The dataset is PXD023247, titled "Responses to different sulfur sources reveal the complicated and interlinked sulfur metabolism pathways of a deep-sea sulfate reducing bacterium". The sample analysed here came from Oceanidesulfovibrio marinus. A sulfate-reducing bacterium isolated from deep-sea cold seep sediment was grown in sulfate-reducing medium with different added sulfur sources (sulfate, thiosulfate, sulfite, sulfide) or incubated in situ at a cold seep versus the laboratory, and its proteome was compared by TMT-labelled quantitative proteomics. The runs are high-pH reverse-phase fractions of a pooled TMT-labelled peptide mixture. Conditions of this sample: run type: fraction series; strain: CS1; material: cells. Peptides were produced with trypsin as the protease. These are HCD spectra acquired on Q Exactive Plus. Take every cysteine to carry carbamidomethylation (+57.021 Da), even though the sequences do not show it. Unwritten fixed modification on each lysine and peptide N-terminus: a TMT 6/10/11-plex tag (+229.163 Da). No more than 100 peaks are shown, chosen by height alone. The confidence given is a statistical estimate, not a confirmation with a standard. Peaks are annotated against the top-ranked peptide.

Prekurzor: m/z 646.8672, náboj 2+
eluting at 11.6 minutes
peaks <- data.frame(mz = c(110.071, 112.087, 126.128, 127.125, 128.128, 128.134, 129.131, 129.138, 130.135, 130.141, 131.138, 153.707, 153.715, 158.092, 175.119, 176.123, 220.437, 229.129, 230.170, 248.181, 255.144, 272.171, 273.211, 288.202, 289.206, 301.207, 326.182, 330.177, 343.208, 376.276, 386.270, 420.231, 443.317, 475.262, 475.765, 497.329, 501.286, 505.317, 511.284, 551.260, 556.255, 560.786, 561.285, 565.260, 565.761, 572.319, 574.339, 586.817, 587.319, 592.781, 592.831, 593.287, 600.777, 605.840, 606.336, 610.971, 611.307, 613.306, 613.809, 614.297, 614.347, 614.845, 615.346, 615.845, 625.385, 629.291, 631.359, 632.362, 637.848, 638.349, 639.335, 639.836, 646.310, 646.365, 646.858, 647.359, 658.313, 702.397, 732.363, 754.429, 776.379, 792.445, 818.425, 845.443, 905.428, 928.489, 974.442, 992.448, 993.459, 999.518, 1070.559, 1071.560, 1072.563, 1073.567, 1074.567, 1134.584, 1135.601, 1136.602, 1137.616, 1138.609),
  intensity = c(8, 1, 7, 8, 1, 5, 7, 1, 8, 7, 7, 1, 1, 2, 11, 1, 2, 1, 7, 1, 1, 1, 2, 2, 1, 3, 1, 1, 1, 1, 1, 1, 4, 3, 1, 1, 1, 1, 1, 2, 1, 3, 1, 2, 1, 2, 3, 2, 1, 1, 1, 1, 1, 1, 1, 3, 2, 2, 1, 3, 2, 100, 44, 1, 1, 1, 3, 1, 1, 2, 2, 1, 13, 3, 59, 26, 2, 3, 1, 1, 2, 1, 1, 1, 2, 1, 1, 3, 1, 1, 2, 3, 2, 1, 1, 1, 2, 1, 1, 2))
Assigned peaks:
y1 +R 175.119
y2 +P 272.171
y3 +A 343.208
y7 792.445
b1 +A 301.207
b3 +AE 501.286
b4 +H 638.349
b8++ 511.284
y1-NH3 158.092
y2-NH3 255.144
y3-NH3 326.182
a1 273.211
immonium H 110.071
immonium R-NH3 112.087
whole tag 230.170
tag reporter 126.128
tag reporter 127.125
tag reporter 128.128
tag reporter 128.134
tag reporter 129.131
tag reporter 129.138
tag reporter 130.135
tag reporter 130.141
tag reporter 131.138
y1 13C 176.123
Top candidate: AAEHLAQAPR (0.90)
Modified residues: only the fixed ones
Chemical formula: C53[13C]4H94N17[15N]O16
Precursor error: -0.1 ppm
Explained intensity: 21%
Backbone bonds with an ion: 6 of 9
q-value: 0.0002
Measured neutral mass: 1291.720 Da
Order not shown by the fragments: A2-E3, L5-Q7